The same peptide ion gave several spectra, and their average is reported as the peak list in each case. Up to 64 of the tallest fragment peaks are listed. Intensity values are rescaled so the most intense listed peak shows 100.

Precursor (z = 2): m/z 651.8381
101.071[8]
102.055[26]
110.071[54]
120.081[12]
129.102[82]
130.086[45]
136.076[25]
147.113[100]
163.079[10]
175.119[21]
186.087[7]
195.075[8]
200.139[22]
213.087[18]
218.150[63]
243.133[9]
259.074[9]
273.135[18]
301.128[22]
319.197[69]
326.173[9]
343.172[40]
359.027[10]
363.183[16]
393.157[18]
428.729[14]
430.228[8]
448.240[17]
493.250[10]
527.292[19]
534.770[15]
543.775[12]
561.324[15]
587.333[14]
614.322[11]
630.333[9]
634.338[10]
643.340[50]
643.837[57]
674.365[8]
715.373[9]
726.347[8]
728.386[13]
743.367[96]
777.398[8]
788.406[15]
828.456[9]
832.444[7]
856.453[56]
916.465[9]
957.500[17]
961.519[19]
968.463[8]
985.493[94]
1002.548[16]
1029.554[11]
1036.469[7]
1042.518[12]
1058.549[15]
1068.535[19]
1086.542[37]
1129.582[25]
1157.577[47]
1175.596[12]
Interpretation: HYAVLAGIDSEK
Match probability: 0.85
Close rivals: EAKRLEEEGNK (0.10)
More than one sequence is compatible with the scan.
Modified residues: none
Formula: C58H91N15O19
Theoretical neutral mass: 1301.6616 Da
Intensity explained: 26%
Backbone bonds with an ion: 4 of 11
Residues whose order the peaks leave open: H1-Y2, A3-V4, L5-D9, S10-E11
Assigned peaks, taking the likeliest candidate:
102.055,imm(E)
110.071,imm(H)
129.102,y1-H2O
130.086,y1-NH3
136.076,imm(Y)
147.113,y1
273.135,a2
301.128,b2
363.183,y3
832.444,y8
1002.548,y10

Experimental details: Organism of origin: Escherichia coli. Method used for fragmentation: HCD.